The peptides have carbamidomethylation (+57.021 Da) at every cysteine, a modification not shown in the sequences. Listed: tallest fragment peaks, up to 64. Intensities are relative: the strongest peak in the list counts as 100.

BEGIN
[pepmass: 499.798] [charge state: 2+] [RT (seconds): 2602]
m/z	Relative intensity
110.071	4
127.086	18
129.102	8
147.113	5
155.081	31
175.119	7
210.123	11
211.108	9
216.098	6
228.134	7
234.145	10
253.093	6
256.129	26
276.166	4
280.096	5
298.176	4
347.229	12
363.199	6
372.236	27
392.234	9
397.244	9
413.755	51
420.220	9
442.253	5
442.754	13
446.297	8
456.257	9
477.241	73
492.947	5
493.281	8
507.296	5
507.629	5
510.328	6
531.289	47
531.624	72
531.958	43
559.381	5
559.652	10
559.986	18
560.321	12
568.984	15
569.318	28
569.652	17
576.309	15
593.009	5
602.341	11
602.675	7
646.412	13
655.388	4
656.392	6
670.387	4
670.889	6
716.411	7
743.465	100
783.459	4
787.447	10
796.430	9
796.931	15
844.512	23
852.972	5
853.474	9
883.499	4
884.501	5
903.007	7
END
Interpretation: GPTPSLVLSK
Estimated confidence: 0.99
Runners-up: none
Molecular formula: C45H79N11O14
Explained intensity: 38%
Bond coverage: 8 of 9
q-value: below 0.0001
Protein: MICAL-like protein 2 (MICALL2, Q8IY33)
Position in protein: 436-445
Organism: Homo sapiens
Neutral mass: 997.581 Da
Peak labels: 127.086 a2; 129.102 y1-H2O; 147.113 y1; 155.081 b2; 228.134 a3; 234.145 y2; 256.129 b3; 298.176 internal PSL; 347.229 y3; 372.236 y7^2+; 397.244 internal PSLV; 413.755 y8-H2O^2+; 446.297 y4; 510.328 internal PSLVL; 559.381 y5; 646.412 y6; 743.465 y7; 844.512 y8

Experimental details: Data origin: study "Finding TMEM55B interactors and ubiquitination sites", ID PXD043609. Organism(s): Homo sapiens. Experimental condition: strain: U2OS; material: cells; genotype: overexpression of TMEM55B-GFP; extract: GFP immunoprecipitation, gel bands. The peptides come from proteins digested with trypsin. Instrument = Orbitrap Fusion Lumos; fragmentation = HCD.